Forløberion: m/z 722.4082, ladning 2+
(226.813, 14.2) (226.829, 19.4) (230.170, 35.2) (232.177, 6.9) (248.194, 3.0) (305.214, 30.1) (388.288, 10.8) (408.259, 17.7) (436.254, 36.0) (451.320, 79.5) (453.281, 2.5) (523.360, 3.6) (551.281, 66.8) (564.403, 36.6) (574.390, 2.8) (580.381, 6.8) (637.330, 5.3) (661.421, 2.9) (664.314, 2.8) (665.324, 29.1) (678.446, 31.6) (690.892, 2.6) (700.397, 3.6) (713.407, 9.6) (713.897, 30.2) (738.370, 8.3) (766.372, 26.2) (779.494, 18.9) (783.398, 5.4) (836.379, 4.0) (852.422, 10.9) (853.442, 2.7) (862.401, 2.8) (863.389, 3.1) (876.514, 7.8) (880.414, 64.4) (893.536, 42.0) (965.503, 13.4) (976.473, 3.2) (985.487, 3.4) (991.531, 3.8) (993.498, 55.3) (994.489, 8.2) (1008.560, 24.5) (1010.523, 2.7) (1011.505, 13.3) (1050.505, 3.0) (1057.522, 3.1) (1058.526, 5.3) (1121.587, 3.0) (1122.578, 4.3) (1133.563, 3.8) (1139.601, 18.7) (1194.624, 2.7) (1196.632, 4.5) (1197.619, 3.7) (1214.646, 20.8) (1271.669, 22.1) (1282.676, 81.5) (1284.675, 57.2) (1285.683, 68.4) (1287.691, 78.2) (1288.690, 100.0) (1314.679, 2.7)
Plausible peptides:
#1 [+304.2071]-MDNTNLK[+304.2071]: 99%
Formula: C49[13C]14H108N12[15N]4O19S
Calculated mass: 1442.8048 Da
Error: -2.1 ppm
Bonds covered: 6 of 6
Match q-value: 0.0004
Source protein: Pyruvate dehydrogenase E1 component (ace, Q6MQR6)
Organism: Bdellovibrio bacteriovorus
Order not shown by the fragments: none
Ions assigned:
  305.214 cleaved tag
  408.259 a1
  436.254 b1
  451.320 y1
  551.281 b2
  564.403 y2
  637.330 a3
  661.421 y3-17
  665.324 b3
  678.446 y3
  713.407 prec-18(2+)
  713.897 prec-17(2+)
  766.372 b4
  779.494 y4
  852.422 a5
  862.401 b5-18
  863.389 b5-17
  876.514 y5-17
  880.414 b5
  893.536 y5
  965.503 a6
  976.473 b6-17
  991.531 y6-17
  993.498 b6
  1008.560 y6

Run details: Sampled organism(s): Bdellovibrio bacteriovorus HD100. Proteins were cut into peptides with trypsin. Instrument = Orbitrap Fusion Lumos.